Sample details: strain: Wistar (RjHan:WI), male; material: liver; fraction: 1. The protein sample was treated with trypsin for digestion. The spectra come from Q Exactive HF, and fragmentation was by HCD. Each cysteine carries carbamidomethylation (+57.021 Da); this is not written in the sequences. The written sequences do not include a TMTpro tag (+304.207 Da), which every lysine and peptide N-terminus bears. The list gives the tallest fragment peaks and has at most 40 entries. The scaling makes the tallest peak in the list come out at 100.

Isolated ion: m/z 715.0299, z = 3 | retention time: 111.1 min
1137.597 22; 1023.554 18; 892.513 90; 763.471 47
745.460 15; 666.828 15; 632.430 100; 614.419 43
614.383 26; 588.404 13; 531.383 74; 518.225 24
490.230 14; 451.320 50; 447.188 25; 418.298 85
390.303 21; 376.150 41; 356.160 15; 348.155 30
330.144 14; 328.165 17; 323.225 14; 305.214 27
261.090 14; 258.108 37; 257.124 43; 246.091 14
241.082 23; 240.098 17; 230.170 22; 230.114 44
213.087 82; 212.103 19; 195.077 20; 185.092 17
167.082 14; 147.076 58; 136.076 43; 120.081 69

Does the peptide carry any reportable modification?
No modification to report.

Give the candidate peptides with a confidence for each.
LLTMEMNPDYAAITQQ, 0.99

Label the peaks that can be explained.
136.08	Y immonium
147.08	y1
185.09	int PD-28
212.10	int NP
213.09	int PD
230.11	int TQ
246.09	int MN
257.12	y2-18
258.11	y2-17
261.09	int ME
305.21	tag ion
376.15	int PDY
390.30	a1
418.30	b1
447.19	int PDYA
518.23	int PDYAA
531.38	b2
614.42	b3-18
632.43	b3
745.46	b4-18
763.47	b4
892.51	b5
1023.55	b6
1137.60	b7

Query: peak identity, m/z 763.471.
m/z 763.471 corresponds to b4, i.e. the first 4 residues (LLTM), charge 1+.

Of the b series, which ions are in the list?
b1, b2, b3, b4, b5, b6 and b7.

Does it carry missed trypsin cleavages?
No.

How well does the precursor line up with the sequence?
m/z (calc) = 715.0293; error = +0.8 ppm.